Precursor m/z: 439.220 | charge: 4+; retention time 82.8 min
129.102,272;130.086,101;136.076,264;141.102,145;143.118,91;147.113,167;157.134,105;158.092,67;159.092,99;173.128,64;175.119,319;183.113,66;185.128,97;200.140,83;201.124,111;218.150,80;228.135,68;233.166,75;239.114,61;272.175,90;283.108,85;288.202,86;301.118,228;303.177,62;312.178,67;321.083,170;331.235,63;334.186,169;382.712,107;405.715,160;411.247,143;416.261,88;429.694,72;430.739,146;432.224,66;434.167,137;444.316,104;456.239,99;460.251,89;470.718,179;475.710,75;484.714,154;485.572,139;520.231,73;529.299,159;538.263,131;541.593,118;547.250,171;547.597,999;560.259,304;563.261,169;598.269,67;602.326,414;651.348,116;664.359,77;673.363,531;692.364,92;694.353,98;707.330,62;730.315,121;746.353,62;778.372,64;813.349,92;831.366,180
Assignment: LWREEETHAGEQLR
Confidence in the match: high, 99%
Molecular formula: C75H116N24O25
Intensity explained: 34%
Bond coverage: 9 of 13
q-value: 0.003
Measured neutral mass: 1752.851 Da
Assigned peaks:
158.092	y1-NH3
159.092	imm. W
175.119	y1
272.175	a2
288.202	y2
405.715	y7++
416.261	y3
456.239	y8++
485.572	y12+++
547.597	y13+++
602.326	y5
673.363	y6

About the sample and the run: The sample: organism: Synechococcus; treatment: uninfected. Digestion of the proteins employed trypsin. The fragmentation method was HCD, and the measurements were made on Q Exactive.